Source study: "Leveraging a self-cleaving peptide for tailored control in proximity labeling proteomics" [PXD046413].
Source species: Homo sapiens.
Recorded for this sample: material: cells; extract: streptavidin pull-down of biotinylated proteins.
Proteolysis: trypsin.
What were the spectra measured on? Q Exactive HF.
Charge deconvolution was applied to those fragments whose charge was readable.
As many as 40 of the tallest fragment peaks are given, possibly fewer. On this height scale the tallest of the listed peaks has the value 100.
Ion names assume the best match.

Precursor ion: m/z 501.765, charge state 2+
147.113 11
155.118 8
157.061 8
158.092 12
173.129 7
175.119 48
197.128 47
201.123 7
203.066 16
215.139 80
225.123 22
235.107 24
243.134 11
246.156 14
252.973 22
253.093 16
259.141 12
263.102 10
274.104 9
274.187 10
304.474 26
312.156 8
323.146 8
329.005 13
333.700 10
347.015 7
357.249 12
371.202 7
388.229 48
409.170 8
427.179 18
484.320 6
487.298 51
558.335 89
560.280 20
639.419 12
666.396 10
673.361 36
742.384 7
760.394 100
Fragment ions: 175.119 -> y1 | 274.187 -> y2 | 388.229 -> y3 | 487.298 -> y4 | 558.335 -> y5 | 673.361 -> y6 | 760.394 -> y7 | 243.134 -> b2 | 158.092 -> y1-NH3 | 371.202 -> y3-NH3 | 742.384 -> y7-H2O | 225.123 -> b2-H2O | 312.156 -> b3-H2O | 427.179 -> b4-H2O | 215.139 -> a2 | 173.129 -> LS-CO internal | 201.123 -> LS internal | 203.066 -> SD internal | 274.104 -> SDA internal
Proposed sequence: ELSDAVNVR (confidence 0.99)
Modified residues: none
Share of listed intensity explained: 66%
Backbone bonds with an ion: 7 of 8
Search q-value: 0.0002
Taxon: Homo sapiens